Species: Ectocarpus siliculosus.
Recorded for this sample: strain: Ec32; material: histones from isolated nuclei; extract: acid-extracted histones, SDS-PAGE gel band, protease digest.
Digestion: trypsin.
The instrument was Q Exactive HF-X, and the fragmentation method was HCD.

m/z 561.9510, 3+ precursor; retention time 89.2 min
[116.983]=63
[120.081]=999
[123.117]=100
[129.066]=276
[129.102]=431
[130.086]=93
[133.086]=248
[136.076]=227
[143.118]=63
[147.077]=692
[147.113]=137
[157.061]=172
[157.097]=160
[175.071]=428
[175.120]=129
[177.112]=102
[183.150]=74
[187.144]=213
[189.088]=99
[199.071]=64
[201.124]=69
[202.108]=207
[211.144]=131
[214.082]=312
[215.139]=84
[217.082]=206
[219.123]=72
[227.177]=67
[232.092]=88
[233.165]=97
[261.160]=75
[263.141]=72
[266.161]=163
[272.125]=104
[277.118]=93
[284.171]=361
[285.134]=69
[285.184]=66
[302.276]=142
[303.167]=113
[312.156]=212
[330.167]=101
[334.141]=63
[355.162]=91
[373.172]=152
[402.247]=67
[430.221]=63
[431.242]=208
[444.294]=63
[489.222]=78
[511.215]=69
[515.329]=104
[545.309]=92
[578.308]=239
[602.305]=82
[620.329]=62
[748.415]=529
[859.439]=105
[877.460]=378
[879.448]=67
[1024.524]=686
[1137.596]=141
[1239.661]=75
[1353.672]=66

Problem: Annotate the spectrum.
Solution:
  147.11 y1 +K
  284.17 y2 +H
  431.24 y3 +F
  578.31 y4 +F
  748.42 y6 +GL
  877.46 y7 +E
  1024.52 y8 +F
  1137.60 y9 +L
  1353.67 y11 +DT
  175.07 b2 +SS
  232.09 b3 +G
  129.10 y1-H2O
  130.09 y1-NH3
  266.16 y2-H2O
  859.44 y7-H2O
  430.22 y7-H2O^2+
  157.06 b2-H2O
  214.08 b3-H2O
  147.08 a2
  157.10 GV internal
  187.14 TL-CO internal
  189.09 DT-CO internal
  199.07 DT-H2O internal
  215.14 TL internal
  217.08 DT internal
  233.17 LF-CO internal
  261.16 LF internal
  272.13 GVD internal
  277.12 FE internal
  285.13 FH internal
  312.16 DTL-H2O internal
  330.17 DTL internal
  334.14 FEG internal
  373.17 GVDT internal
  120.08 imm. F

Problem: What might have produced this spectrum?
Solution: {"SSGVDTLFEGLFFHK": "very strong"}